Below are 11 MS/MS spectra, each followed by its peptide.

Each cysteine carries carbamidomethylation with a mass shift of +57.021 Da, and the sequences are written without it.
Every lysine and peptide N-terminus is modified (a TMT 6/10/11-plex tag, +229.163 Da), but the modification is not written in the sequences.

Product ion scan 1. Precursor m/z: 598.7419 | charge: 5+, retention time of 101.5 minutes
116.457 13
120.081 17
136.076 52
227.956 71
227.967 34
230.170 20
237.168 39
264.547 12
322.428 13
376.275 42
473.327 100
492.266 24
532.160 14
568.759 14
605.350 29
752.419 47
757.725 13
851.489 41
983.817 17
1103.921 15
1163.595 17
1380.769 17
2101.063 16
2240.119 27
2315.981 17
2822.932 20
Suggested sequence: DFLFVSQDPVNQLLLGPAYGIPK, probability 90%
Annotation: imm. F = 120.081, imm. Y = 136.076, cleaved tag = 230.170, y2++ = 237.168, y1 = 376.275, y2 = 473.327, b2 = 492.266, b3 = 605.350, b4 = 752.419, b5 = 851.489, b8-H2O = 1163.595

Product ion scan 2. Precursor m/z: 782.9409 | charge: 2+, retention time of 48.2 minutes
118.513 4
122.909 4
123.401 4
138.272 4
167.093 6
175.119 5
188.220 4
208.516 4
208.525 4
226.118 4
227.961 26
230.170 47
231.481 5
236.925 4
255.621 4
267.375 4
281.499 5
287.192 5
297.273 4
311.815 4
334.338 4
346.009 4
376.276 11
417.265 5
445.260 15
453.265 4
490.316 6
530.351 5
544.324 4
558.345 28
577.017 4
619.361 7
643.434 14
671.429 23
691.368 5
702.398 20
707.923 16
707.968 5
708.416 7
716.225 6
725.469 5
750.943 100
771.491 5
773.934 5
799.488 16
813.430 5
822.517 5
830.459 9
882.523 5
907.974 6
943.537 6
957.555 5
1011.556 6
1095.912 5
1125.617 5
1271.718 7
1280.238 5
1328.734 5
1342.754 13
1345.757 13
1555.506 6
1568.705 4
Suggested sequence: GGTLIQM(+15.99)ENK, probability 99%
Annotation: cleaved tag = 230.170, b1 = 287.192, y1 = 376.276, a3 = 417.265, b3 = 445.260, y2 = 490.316, a4 = 530.351, b4 = 558.345, y3 = 619.361, a5 = 643.434, b5 = 671.429, y4-CH4SO = 702.398, parent-CH4SO++ = 750.943, a6 = 771.491, parent-H2O++ = 773.934, b6 = 799.488, y5-CH4SO = 830.459, b7-CH4SO = 882.523, y6-CH4SO = 943.537, b9-CH4SO = 1125.617

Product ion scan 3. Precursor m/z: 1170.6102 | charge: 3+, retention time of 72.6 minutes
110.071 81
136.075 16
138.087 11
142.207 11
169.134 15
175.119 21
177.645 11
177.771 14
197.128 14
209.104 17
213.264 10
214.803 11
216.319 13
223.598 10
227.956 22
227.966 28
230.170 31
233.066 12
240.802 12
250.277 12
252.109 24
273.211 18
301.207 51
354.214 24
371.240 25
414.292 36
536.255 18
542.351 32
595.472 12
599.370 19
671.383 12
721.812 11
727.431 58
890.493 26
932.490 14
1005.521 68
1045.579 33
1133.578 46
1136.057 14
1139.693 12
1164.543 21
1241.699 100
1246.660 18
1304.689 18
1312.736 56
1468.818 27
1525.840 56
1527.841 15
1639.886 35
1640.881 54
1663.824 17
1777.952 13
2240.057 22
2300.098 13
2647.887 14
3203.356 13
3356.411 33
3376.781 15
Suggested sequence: AIQGQYDQLGGSSQAHNGGVAPVLNFASAAPVR, probability 99%
Annotation: imm. H = 110.071, imm. Y = 136.075, internal PV-CO = 169.134, y1 = 175.119, internal PV = 197.128, internal AH = 209.104, cleaved tag = 230.170, internal HN = 252.109, a1 = 273.211, b1 = 301.207, y3-NH3 = 354.214, y3 = 371.240, b2 = 414.292, b3 = 542.351, b4 = 599.370, y7 = 671.383, b5 = 727.431, b6 = 890.493, y9 = 932.490, b7 = 1005.521, y10 = 1045.579, b8 = 1133.578, y12 = 1241.699, b9 = 1246.660, y13 = 1312.736, y15 = 1468.818, y16 = 1525.840, y17 = 1639.886, y17 M+1 = 1640.881

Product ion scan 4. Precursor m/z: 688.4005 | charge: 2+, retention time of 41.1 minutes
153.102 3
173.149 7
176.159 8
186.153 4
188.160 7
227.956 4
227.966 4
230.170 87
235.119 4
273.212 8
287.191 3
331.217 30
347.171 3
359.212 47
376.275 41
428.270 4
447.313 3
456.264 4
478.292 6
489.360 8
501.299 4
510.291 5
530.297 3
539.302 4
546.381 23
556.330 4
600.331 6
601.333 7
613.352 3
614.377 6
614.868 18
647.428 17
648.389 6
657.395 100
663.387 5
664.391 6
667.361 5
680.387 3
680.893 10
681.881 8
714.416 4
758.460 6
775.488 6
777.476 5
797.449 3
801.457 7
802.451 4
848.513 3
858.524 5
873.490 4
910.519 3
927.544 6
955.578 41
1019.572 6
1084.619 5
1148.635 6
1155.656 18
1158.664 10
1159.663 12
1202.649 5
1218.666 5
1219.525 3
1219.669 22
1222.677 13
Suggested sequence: GNQALSAEK, probability 90%
Annotation: cleaved tag = 230.170, b1 = 287.191, y1 = 376.275, a3 = 501.299, b4 = 600.331, y4 = 663.387, y5-H2O = 758.460

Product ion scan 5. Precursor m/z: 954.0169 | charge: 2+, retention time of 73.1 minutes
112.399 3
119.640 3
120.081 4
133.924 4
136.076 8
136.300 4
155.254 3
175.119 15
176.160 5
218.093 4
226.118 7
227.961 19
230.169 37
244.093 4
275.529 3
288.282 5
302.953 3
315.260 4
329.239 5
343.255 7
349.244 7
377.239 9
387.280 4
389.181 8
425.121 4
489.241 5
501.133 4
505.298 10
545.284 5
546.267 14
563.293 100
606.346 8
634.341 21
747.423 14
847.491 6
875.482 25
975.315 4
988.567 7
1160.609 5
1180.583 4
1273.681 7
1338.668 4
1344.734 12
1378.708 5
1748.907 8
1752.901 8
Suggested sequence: FQEIQLIQDPQYR, probability 99%
Annotation: imm. F = 120.081, imm. Y = 136.076, y1 = 175.119, internal PQ = 226.118, cleaved tag = 230.169, internal QD = 244.093, a1 = 349.244, b1 = 377.239, internal PQY = 389.181, b2 = 505.298, y4-H2O = 545.284, y4-NH3 = 546.267, y4 = 563.293, a3 = 606.346, b3 = 634.341, b4 = 747.423, a5 = 847.491, b5 = 875.482, b6 = 988.567, y9 = 1160.609, y10 = 1273.681, b9 = 1344.734

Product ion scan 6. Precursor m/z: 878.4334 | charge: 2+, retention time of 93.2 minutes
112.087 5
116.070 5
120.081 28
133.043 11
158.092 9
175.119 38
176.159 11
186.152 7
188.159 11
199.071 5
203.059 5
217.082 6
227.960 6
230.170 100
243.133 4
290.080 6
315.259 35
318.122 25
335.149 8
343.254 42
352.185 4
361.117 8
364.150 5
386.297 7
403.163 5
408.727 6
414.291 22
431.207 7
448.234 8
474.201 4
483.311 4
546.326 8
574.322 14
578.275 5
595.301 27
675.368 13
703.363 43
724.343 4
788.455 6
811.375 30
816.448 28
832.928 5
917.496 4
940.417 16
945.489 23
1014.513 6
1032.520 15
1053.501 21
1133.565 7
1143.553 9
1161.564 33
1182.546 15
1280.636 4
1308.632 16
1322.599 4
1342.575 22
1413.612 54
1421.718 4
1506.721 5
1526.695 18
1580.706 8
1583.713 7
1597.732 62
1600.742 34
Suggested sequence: LACEIESEFLCR, probability 99%
Annotation: imm. R-NH3 = 112.087, imm. F = 120.081, imm. C(cam) = 133.043, y1-NH3 = 158.092, y1 = 175.119, internal ES-H2O = 199.071, internal ES = 217.082, cleaved tag = 230.170, internal EI = 243.133, internal CE = 290.080, a1 = 315.259, y2-NH3 = 318.122, y2 = 335.149, b1 = 343.254, internal ACE = 361.117, internal SEF = 364.150, a2 = 386.297, internal CEI = 403.163, b2 = 414.291, y3-NH3 = 431.207, y3 = 448.234, internal ACEI = 474.201, a3 = 546.326, b3 = 574.322, y4-NH3 = 578.275, y4 = 595.301, a4 = 675.368, b4 = 703.363, y5 = 724.343, a5 = 788.455, y6 = 811.375, b5 = 816.448, a6 = 917.496, y7 = 940.417, b6 = 945.489, b7-H2O = 1014.513, b7 = 1032.520, y8 = 1053.501, a8 = 1133.565, b8-H2O = 1143.553, b8 = 1161.564, y9 = 1182.546, a9 = 1280.636, b9 = 1308.632, y10 = 1342.575, y11 = 1413.612, b10 = 1421.718

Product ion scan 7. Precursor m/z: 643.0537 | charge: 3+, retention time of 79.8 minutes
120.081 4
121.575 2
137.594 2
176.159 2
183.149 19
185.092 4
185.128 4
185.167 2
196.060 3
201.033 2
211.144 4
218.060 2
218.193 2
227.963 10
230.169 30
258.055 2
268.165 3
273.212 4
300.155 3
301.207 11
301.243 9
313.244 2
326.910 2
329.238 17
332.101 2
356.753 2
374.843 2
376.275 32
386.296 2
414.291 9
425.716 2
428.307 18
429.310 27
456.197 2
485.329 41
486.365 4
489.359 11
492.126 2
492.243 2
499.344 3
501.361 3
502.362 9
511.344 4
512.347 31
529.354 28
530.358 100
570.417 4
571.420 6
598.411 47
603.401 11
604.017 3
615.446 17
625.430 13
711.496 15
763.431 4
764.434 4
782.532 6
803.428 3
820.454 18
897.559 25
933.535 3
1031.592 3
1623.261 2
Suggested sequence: AIAIIADPIGCNLK, probability 99%
Annotation: cleaved tag = 230.169, internal PIG = 268.165, a1 = 273.212, internal IAD = 300.155, b1 = 301.207, internal GCN = 332.101, y1 = 376.275, a2 = 386.296, b2 = 414.291, b3 = 485.329, y2 = 489.359, a4 = 570.417, b4 = 598.411, y3 = 603.401, b5 = 711.496, y4 = 763.431, b6 = 782.532, y5-NH3 = 803.428, y5 = 820.454, b7 = 897.559, y6 = 933.535

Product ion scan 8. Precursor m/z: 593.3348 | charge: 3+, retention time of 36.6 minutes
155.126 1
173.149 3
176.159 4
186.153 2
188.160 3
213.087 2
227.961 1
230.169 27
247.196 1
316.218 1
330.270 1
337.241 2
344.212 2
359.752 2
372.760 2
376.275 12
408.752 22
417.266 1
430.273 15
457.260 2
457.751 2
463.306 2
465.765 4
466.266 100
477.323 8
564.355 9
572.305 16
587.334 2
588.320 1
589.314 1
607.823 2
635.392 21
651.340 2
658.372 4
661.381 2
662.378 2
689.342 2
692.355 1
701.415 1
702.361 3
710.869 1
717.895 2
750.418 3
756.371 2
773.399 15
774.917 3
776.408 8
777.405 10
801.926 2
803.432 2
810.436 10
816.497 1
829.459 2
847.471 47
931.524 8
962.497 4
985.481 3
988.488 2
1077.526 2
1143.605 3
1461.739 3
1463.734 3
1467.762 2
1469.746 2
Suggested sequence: NKDDPDASTK, probability 99%
Annotation: internal DP = 213.087, cleaved tag = 230.169, a1 = 316.218, b1 = 344.212, y1 = 376.275, b3++ = 408.752, b4-H2O++ = 457.260, b4-NH3++ = 457.751, b4++ = 466.266, y2 = 477.323, y3 = 564.355, b6++ = 572.305, parent-H2O+++ = 587.334, internal KDD = 588.320, b7++ = 607.823, y4 = 635.392, b8++ = 651.340, y9++ = 717.895, y5 = 750.418, b3 = 816.497, y6-H2O = 829.459, y6 = 847.471, b4 = 931.524, y7 = 962.497, y8 = 1077.526, b6 = 1143.605

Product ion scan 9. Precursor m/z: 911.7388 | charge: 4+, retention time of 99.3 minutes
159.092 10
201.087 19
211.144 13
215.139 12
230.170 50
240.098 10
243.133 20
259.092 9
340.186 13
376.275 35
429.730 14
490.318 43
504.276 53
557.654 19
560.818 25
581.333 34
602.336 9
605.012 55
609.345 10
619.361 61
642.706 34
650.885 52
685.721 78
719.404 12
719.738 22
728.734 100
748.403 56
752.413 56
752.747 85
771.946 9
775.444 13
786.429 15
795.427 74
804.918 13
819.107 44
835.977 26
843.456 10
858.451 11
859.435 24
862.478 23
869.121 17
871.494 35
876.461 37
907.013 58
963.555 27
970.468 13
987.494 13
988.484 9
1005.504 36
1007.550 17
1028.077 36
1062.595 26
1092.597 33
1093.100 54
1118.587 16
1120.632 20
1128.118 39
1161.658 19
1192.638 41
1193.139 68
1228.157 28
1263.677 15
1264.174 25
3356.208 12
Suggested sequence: RLEAEKDELQAALEEAEAALEQEENK, probability 99%
Annotation: internal EA = 201.087, internal LE-CO = 215.139, cleaved tag = 230.170, internal LE = 243.133, internal EE = 259.092, y1 = 376.275, y5-H2O++ = 429.730, y2 = 490.318, b10+++ = 557.654, b11+++ = 581.333, y3-NH3 = 602.336, b12+++ = 605.012, y3 = 619.361, b13+++ = 642.706, b7++ = 650.885, b14+++ = 685.721, b15+++ = 728.734, y4 = 748.403, b16+++ = 752.413, b16+++ M+1 = 752.747, b9++ = 771.946, b17+++ = 795.427, b18+++ = 819.107, b10++ = 835.977, y5-H2O = 858.451, y5-NH3 = 859.435, b11++ = 871.494, y5 = 876.461, b12++ = 907.013, b13++ = 963.555, y16++ = 987.494, y6-NH3 = 988.484, y6 = 1005.504, b14++ = 1028.077, b15++ = 1092.597, b15++ M+1 = 1093.100, y7 = 1118.587, b16++ = 1128.118, b17++ = 1192.638, b17++ M+1 = 1193.139, b18++ = 1228.157, b19++ = 1263.677, b19++ M+1 = 1264.174

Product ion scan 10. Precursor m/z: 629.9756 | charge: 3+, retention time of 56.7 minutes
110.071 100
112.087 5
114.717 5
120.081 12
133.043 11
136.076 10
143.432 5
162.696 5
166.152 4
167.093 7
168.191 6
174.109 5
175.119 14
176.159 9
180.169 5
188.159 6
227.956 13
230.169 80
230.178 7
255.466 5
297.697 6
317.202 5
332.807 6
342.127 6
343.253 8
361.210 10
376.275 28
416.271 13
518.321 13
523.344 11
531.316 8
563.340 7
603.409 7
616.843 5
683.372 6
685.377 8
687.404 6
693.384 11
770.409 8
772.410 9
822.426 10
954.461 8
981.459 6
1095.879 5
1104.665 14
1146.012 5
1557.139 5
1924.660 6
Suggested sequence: SVFEECHSCFK, probability 99%
Annotation: imm. H = 110.071, imm. F = 120.081, imm. C(cam) = 133.043, cleaved tag = 230.169, b1 = 317.202, y1 = 376.275, b2 = 416.271, y2 = 523.344, b3 = 563.340, y3 = 683.372, y4 = 770.409, b6 = 981.459

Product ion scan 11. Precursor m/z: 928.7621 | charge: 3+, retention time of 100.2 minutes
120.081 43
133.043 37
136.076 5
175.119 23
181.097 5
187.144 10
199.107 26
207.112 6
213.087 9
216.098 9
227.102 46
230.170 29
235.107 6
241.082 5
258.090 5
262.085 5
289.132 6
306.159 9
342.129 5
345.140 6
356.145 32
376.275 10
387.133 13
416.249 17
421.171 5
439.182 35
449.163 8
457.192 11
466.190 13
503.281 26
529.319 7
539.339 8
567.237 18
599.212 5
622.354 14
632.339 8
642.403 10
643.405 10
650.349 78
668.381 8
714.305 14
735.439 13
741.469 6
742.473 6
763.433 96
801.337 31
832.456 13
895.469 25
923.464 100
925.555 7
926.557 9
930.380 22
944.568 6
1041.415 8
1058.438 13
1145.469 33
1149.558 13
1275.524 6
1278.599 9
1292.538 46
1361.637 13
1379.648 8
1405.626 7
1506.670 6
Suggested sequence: WSFICPEETIFSQESFTCMR, probability 99%
Annotation: imm. F = 120.081, imm. C(cam) = 133.043, y1 = 175.119, internal PE-CO = 199.107, internal SF-CO = 207.112, internal SQ = 216.098, internal PE = 227.102, cleaved tag = 230.170, internal SF = 235.107, internal CP = 258.090, internal TC = 262.085, y2-NH3 = 289.132, y2 = 306.159, internal SQE = 345.140, internal PEE = 356.145, internal CPE = 387.133, b1 = 416.249, y3-NH3 = 449.163, internal PEET = 457.192, y3 = 466.190, b2 = 503.281, y4 = 567.237, a3 = 622.354, b3-H2O = 632.339, b3 = 650.349, y5 = 714.305, a4 = 735.439, b4 = 763.433, y6 = 801.337, a5 = 895.469, b5 = 923.464, y7 = 930.380, y8-NH3 = 1041.415, y8 = 1058.438, y9 = 1145.469, b7 = 1149.558, b8 = 1278.599, y10 = 1292.538, b9-H2O = 1361.637, b9 = 1379.648, y11 = 1405.626, y12 = 1506.670

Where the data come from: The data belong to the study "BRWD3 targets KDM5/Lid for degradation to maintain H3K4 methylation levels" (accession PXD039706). The sample was prepared from Drosophila melanogaster. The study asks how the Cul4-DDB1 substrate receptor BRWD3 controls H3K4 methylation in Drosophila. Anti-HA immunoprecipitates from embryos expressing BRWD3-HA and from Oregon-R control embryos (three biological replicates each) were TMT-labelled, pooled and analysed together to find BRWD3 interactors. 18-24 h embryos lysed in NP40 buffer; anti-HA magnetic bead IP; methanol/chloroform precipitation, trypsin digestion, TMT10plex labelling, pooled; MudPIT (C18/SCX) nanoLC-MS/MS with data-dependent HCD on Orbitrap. Conditions of this sample: material: embryos; time: 18-24 h after egg laying; extract: anti-HA immunoprecipitation; mixed conditions: BRWD3-HA IP and Oregon-R control IP, 3 replicates each. The digest was prepared with trypsin. MS instrument: Orbitrap Fusion | fragmentation: HCD.